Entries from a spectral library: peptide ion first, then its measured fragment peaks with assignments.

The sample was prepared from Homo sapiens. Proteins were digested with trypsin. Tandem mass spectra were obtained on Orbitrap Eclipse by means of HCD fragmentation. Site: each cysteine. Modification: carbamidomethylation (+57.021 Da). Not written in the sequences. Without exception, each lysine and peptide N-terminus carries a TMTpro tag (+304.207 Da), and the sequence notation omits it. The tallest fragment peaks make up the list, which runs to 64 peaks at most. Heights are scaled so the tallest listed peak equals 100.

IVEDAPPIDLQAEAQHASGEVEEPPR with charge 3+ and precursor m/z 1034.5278
110.071; 7 = imm(H) | 112.256; 6 | 112.289; 8 | 112.294; 9 | 112.332; 8 | 112.349; 7 | 118.319; 6 | 118.339; 6
118.406; 7 | 118.431; 7 | 118.443; 7 | 118.448; 7 | 118.505; 7 | 125.091; 7 | 125.113; 8 | 125.119; 9
125.180; 6 | 140.266; 9 | 140.273; 6 | 140.314; 6 | 140.322; 6 | 140.337; 7 | 148.756; 6 | 148.894; 7
148.933; 8 | 158.343; 9 | 158.429; 7 | 158.439; 7 | 168.721; 7 | 168.737; 7 | 175.118; 10 = y(1) | 180.161; 7
180.170; 6 | 180.177; 8 | 181.608; 100 | 181.615; 53 | 222.441; 7 | 239.958; 6 | 259.405; 7 | 305.213; 12 = tag ion
352.197; 12 = y(3)-NH3 | 369.223; 43 = y(3) | 390.303; 9 = a(1) | 418.297; 21 = b(1) | 423.223; 45 = internal PPID | 451.318; 13 | 465.267; 10 | 498.266; 7 = y(4)
500.067; 7 | 517.365; 14 = b(2) | 521.355; 6 | 548.176; 7 | 620.176; 7 | 646.407; 11 = b(3) | 664.365; 11 = internal PPIDLQ | 726.378; 8 = y(6)
761.434; 44 = b(4) | 832.471; 89 = b(5) | 999.471; 10 = y(9) | 1070.507; 30 = y(10) | 1136.054; 13 | 1207.566; 26 = y(11) | 1254.680; 10 = b(9) | 1335.620; 9 = y(12)
P(correct): 0.99

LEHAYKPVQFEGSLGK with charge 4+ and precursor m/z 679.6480
110.071; 49 = imm(H) | 136.075; 7 = imm(Y) | 169.133; 11 = internal PV-CO | 173.128; 7 | 175.119; 10 | 181.611; 20 | 197.128; 9 = internal PV | 230.170; 32
231.113; 7 | 232.177; 9 | 233.180; 13 | 305.214; 58 = tag ion | 325.187; 19 = internal PVQ | 342.703; 100 = b(3)²⁺ | 376.288; 7 | 378.222; 50 = b(4)²⁺
388.287; 44 | 390.303; 16 = a(1) | 401.287; 8 | 404.283; 15 | 406.262; 7 | 418.298; 41 = b(1) | 445.756; 9 | 450.939; 55 = b(6)³⁺
451.319; 64 = y(1) | 459.753; 12 = b(5)²⁺ | 461.304; 15 | 500.763; 7 | 508.341; 84 = y(2) | 516.313; 26 = b(8)³⁺ | 519.345; 8 = a(2) | 529.275; 8
547.340; 57 = b(2) | 549.339; 15 | 551.351; 7 | 580.362; 12 | 596.372; 11 = internal YK | 614.382; 14 | 621.425; 15 = y(3) | 661.906; 13
667.409; 11 = internal AYK | 675.904; 62 = b(6)²⁺ | 684.399; 17 = b(3) | 708.456; 8 = y(4) | 750.376; 20 | 755.435; 14 = b(4) | 765.477; 23 = y(5) | 779.446; 12
808.454; 12 | 810.469; 7 | 863.459; 12 | 894.519; 8 = y(6) | 908.488; 9 | 918.497; 11 = b(5) | 935.524; 8 | 941.513; 12
955.523; 8 | 1041.586; 7 = y(7) | 1197.663; 12 | 1198.664; 24 | 1200.674; 14 | 1202.677; 17 | 1203.682; 23 | 1204.602; 7
P(correct): 0.99